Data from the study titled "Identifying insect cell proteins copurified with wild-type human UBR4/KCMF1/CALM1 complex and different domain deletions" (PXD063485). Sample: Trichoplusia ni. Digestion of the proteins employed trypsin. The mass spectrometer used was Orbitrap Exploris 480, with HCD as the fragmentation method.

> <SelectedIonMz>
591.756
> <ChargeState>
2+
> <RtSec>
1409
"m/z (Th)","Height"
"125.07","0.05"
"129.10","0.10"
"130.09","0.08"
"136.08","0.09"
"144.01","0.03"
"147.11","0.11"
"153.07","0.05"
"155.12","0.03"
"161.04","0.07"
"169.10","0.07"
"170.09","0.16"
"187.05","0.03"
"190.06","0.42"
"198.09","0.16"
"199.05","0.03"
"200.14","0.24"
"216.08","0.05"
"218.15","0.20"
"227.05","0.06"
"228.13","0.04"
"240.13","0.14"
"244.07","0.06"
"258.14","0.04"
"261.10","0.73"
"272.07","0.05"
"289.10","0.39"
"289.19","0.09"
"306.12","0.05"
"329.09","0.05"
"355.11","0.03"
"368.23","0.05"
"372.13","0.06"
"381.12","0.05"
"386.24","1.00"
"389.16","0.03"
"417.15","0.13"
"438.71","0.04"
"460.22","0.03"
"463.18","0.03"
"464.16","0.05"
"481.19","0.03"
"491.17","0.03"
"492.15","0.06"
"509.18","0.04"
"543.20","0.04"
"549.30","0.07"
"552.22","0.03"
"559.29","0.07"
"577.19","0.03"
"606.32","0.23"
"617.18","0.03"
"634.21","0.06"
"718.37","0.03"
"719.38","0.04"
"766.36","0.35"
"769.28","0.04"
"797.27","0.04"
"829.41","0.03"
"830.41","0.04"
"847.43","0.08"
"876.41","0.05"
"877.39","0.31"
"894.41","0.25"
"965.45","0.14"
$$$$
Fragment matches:
m/z 147.11: y1 +K
m/z 218.15: y2 +A
m/z 289.19: y3 +A
m/z 386.24: y4 +P
m/z 549.30: y5 +Y
m/z 606.32: y6 +G
m/z 766.36: y7 +C(cam)
m/z 894.41: y8 +Q
m/z 965.45: y9 +A
m/z 289.10: b2 +(cam)-C(cam)A
m/z 417.15: b3 +Q
m/z 577.19: b4 +C(cam)
m/z 634.21: b5 +G
m/z 797.27: b6 +Y
m/z 129.10: y1-H2O
m/z 130.09: y1-NH3
m/z 200.14: y2-H2O
m/z 368.23: y4-H2O
m/z 877.39: y8-NH3
m/z 617.18: b5-NH3
m/z 190.06: a1
m/z 261.10: a2
m/z 389.16: a3
m/z 769.28: a6
m/z 169.10: internal-PA
m/z 240.13: internal-PAA
m/z 381.12: internal-C(cam)GY
m/z 509.18: internal-QC(cam)GY
m/z 136.08: Y immonium
Top candidate: (cam)-C(cam)AQC(cam)GYPAAK 0.75
Measured neutral mass: 1181.497 Da